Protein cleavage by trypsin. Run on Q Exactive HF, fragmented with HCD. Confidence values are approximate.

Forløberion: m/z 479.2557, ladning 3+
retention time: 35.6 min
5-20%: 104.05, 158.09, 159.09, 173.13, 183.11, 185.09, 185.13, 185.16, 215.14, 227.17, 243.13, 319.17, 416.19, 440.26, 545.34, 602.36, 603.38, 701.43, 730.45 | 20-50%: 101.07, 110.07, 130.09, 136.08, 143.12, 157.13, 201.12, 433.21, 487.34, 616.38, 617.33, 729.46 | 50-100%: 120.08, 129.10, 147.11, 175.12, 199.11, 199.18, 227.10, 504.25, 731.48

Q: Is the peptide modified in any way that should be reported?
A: Nope.

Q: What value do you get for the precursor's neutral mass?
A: 1434.745 Da. Working: subtract the proton mass 1.00728 from the m/z, then multiply by 3.

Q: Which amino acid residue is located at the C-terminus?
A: R (arginine).

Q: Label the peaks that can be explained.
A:
- 175.12: y1 +R
- 319.17: y3 +SG
- 433.21: y4 +N
- 504.25: y5 +A
- 617.33: y6 +L
- 215.14: b2 +LT
- 158.09: y1-NH3
- 416.19: y4-NH3
- 101.07: imm(Q)
- 136.08: imm(Y)

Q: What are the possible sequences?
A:
1. LTQYAEILANSGR (prob. 99%)

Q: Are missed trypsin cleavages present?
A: Missed sites: 0.